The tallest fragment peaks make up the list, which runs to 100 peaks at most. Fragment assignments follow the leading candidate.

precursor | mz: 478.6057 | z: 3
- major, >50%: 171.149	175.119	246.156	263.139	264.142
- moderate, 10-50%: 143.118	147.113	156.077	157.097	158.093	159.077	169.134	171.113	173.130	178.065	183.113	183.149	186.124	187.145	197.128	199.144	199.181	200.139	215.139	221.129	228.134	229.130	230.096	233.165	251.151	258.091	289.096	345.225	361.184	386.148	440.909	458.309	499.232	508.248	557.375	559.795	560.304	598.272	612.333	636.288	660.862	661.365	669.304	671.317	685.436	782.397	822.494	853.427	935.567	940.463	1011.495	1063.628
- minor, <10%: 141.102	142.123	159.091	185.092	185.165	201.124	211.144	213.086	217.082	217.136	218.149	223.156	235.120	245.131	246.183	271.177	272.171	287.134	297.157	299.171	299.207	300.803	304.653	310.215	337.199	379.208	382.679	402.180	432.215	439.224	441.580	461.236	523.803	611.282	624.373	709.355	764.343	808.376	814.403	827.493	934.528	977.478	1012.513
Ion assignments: y1 at 175.119, y2 at 246.156, y3 at 345.225, y4 at 458.309, y5 at 557.375, y6 at 685.436, y7 at 822.494, y9 at 1063.628, y10^2 at 612.333, y11^2 at 660.862, y11^3 at 440.909, b2 at 211.144, b4 at 499.232, b7^2 at 439.224, y1-17 at 158.093, y2-17 at 229.130, y9-17^2 at 523.803, a2 at 183.149, int(QLH) at 379.208, int(PC(cam)Q) at 386.148, int(C(cam)QL) at 402.180, int(PC(cam)QLH) at 636.288, y11^2 M+1 at 661.365
Assignment: LPC(cam)QLHQVIVAR [0.99]
Modified residues: carbamidomethylation on C3
Precursor error: -1.4 ppm
Cleavages seen: 11 of 11
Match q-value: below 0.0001
Species: Rattus norvegicus
Precursor neutral mass: 1432.795 Da

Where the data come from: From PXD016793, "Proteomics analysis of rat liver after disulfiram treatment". In terms of species, the sample is from Rattus norvegicus. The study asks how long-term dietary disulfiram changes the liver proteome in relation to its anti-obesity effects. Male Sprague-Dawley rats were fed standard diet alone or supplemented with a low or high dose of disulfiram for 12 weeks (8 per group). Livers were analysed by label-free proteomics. Sample conditions: strain: Sprague-Dawley; material: liver; treatment: disulfiram; dose: 100 mg/kg body weight; medium: standard diet; time: 12 weeks. enzyme=trypsin. Note that the data were acquired on Q Exactive with HCD fragmentation.